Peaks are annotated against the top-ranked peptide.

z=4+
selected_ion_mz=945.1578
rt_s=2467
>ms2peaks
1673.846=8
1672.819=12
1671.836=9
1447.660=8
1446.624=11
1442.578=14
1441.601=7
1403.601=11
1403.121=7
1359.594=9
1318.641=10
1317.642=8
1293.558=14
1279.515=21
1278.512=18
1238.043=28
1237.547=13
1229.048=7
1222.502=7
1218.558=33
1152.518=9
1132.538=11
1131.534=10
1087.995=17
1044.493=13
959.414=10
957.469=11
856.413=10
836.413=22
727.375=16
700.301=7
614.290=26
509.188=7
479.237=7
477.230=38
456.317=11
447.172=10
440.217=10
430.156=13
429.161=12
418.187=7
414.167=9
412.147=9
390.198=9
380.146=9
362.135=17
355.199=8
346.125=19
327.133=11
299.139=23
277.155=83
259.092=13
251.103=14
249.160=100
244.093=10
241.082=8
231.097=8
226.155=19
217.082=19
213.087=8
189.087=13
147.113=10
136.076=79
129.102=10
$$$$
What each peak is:
y1-H2O	129.102
imm. Y	136.076
y1	147.113
int TS	189.087
int ET-H2O	213.087
int SE	217.082
int PK	226.155
int ET	231.097
int EE-H2O	241.082
int DQ	244.093
a2	249.160
int YS	251.103
int EE	259.092
b2	277.155
y5-NH3++	299.139
int YY	327.133
int SEE	346.125
int EPK	355.199
int YSE-H2O	362.135
int YSE	380.146
y3	390.198
int YYS	414.167
b3	440.217
int SEET	447.172
y4	477.230
y8++	479.237
int YSEE	509.188
y5	614.290
y6	727.375
y15++	836.413
y7	856.413
y8	957.469
y9	1044.493
y10	1131.534
y10 isotope	1132.538
y11	1218.558
y22-NH3++	1229.048
y22++	1237.547
y22++ isotope	1238.043
y12	1317.642
y12 isotope	1318.641
y15	1671.836
Putative peptide: IYYSEETSSDQGNEDEEEPKEVSSSTELHSNEK at M+1
Probability correct: 85%
Close rivals: something unlisted - 15%
Calculated mass: 3775.5980 Da
From protein: 1-phosphatidylinositol 4,5-bisphosphate phosphodiesterase gamma-1 (PLCG1, P19174)
Protein positions: 517-549
Organism: Homo sapiens

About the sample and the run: The origin of the sample is Homo sapiens. Sample conditions: clinical group: histologically normal; time: adult; material: frontal cortex; extract: basic reversed-phase peptide fractionation; method: basic reversed-phase fractionation, LTQ Orbitrap Elite; fraction: 17. Protease for the digest: trypsin. Ion dissociation was performed by HCD.